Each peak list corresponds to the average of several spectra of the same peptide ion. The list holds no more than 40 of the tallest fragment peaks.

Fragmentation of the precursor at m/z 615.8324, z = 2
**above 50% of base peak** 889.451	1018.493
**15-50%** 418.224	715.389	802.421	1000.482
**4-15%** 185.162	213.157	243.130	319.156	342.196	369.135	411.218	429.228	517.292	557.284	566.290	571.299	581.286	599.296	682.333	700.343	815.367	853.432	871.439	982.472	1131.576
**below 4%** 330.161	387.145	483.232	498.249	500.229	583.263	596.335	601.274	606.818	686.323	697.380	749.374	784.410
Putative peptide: VLESSTPVVDGK 99%
Modifications: none
Formula: C53H91N13O20
Calculated mass: 1229.6503 Da
Intensity explained: 87%
Backbone bonds with an ion: 8 of 11
Order taken from the database: T6-P7, D10-K12
Interpreted peaks: 319.156 [y3+], 418.224 [y4+], 517.292 [y5+], 715.389 [y7+], 802.421 [y8+], 889.451 [y9+], 1018.493 [y10+], 1131.576 [y11+], 566.290 [y11++], 213.157 [b2+], 342.196 [b3+], 429.228 [b4+], 596.335 [y6-H2O+], 697.380 [y7-H2O+], 784.410 [y8-H2O+], 871.439 [y9-H2O+], 1000.482 [y10-H2O+], 557.284 [y11-H2O++], 411.218 [b4-H2O+], 498.249 [b5-H2O+], 599.296 [b6-H2O+], 185.162 [a2+], 606.818 [p-H2O++], 243.130 [internal LE], 330.161 [internal LES]

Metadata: This one is from Zea mays. Which fragmentation method? CID.